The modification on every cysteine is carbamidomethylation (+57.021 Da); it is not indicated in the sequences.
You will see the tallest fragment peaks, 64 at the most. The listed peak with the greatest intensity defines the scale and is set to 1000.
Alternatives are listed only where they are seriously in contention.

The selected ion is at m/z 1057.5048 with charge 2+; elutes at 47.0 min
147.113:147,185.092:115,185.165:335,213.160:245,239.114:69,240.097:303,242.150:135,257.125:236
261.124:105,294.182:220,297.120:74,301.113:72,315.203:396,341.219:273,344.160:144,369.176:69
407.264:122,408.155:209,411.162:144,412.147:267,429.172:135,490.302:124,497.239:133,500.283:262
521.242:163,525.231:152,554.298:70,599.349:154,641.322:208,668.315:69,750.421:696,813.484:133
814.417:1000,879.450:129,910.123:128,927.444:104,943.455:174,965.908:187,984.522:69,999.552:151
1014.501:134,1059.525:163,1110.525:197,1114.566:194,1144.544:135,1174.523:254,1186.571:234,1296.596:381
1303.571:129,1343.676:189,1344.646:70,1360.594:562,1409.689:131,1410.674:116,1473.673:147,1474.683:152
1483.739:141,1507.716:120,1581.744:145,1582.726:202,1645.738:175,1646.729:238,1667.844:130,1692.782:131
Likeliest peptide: VLQQGDIGECAEPYM[Oxidation]IFK, 0.99
Modified residues: oxidation on M15
Elemental formula: C93H144N22O30S2
Precursor mass error: +4.3 ppm
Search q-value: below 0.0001
Protein's organism: Homo sapiens
Stretches of unproven order: V1-L2, G5-D6, P13-Y14
Annotated peaks: y1 at 147.113 | y2 at 294.182 | y3 at 407.264 | y4 at 554.298 | y6 at 814.417 | y7 at 943.455 | y8 at 1014.501 | y9 at 1174.523 | y10 at 1303.571 | y11 at 1360.594 | y12 at 1473.673 | y14 at 1645.738 | b2 at 213.160 | b3 at 341.219 | b6 at 641.322 | y4-CH4SO at 490.302 | y6-CH4SO at 750.421 | y9-CH4SO at 1110.525 | y11-CH4SO at 1296.596 | a2 at 185.165 | int(QGD) at 301.113 | int(QQGD) at 429.172 | int(PYM[Oxidation]I) at 521.242 | int(PYM[Oxidation]IF) at 668.315 | y12 isotope at 1474.683 | y14 isotope at 1646.729

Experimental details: The material is from Homo sapiens. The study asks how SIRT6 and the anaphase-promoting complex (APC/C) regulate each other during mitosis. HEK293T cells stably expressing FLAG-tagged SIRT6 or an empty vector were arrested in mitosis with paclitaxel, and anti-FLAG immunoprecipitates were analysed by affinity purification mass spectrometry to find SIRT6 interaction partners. Conditions of this sample: strain: HEK293T; material: cells; treatment: paclitaxel (mitotic arrest); time: mitosis; medium: DMEM with 10% fetal bovine serum; extract: anti-FLAG immunoprecipitation, in-gel digest. Enzyme used for proteolysis: trypsin. Spectra from Q Exactive HF, fragmentation method HCD.